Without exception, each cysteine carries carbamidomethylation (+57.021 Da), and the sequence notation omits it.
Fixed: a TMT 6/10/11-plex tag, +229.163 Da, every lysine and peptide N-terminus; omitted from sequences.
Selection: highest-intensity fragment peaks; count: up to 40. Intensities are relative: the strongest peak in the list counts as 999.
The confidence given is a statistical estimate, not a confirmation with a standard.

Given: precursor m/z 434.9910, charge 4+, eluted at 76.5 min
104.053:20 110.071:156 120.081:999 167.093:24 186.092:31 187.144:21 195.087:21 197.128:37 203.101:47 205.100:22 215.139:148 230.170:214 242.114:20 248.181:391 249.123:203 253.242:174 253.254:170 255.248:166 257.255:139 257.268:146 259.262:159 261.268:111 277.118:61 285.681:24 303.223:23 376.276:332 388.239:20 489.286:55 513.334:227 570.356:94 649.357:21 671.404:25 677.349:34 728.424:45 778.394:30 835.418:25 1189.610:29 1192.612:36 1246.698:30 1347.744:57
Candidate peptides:
- FEITGTMGTGHK (0.90)
Elemental formula: C71[13C]8H127N17[15N]2O22S | Monoisotopic mass: 1735.9333 Da | Error: +0.9 ppm | Backbone bonds with an ion: 5 of 11 | Organism: Mytilus galloprovincialis
Fragment assignments: 104.053: M immonium | 110.071: H immonium | 120.081: F immonium | 167.093: int GH-CO | 187.144: int IT-CO | 195.087: int GH | 197.128: int IT-H2O | 215.139: int IT | 230.170: whole tag | 285.681: y3^2 | 376.276: y1 | 513.334: y2 | 570.356: y3 | 671.404: y4 | 728.424: y5

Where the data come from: The sample under study is from Mytilus galloprovincialis. Sample conditions: material: oocytes; multiplexed conditions: seawater control, DMSO 1.5 M, ethylene glycol 1.5 M, each cryoprotectant with flash freezing or monitored slow freezing; fraction: 6. Digested with trypsin. Note that the instrument was LTQ Orbitrap Elite.